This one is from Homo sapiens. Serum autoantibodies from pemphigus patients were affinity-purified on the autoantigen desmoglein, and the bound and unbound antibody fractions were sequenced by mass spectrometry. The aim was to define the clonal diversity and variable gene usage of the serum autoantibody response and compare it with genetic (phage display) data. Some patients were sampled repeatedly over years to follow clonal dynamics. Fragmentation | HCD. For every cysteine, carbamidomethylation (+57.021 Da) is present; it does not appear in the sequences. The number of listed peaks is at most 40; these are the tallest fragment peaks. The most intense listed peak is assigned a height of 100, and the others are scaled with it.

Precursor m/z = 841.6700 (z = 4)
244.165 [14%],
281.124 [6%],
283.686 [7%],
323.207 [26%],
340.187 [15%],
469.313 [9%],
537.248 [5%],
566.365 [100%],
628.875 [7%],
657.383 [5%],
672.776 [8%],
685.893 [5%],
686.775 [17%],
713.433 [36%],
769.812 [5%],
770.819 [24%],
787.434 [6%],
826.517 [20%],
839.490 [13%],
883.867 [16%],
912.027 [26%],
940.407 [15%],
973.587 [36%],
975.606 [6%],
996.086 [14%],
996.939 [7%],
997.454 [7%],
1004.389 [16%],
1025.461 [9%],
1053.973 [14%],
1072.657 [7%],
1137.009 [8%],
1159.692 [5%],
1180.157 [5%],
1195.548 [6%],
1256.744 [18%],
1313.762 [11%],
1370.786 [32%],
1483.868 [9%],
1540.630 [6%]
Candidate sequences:
#1 (ac)-ERKCCVECPPCPAPPVAGPSVFLFPPKPK (confidence 90%)
Chemical formula: C151H235N39O40S4 | Theoretical neutral mass: 3362.6436 Da | Share of listed intensity explained: 57% | Bond coverage: 12 of 28 | Protein's organism: Homo sapiens | Precursor neutral mass: 3362.651 Da
What each peak is:
- y2, 244.17
- y5 2+, 283.69
- int. PPK, 323.21
- y4, 469.31
- y5, 566.37
- y11 2+, 628.88
- y12 2+, 657.38
- y6, 713.43
- y7, 826.52
- y16 2+, 839.49
- b14-NH3 2+, 883.87
- y8, 973.59
- y9, 1072.66
- y10, 1159.69
- y11, 1256.74
- y12, 1313.76
- y14, 1483.87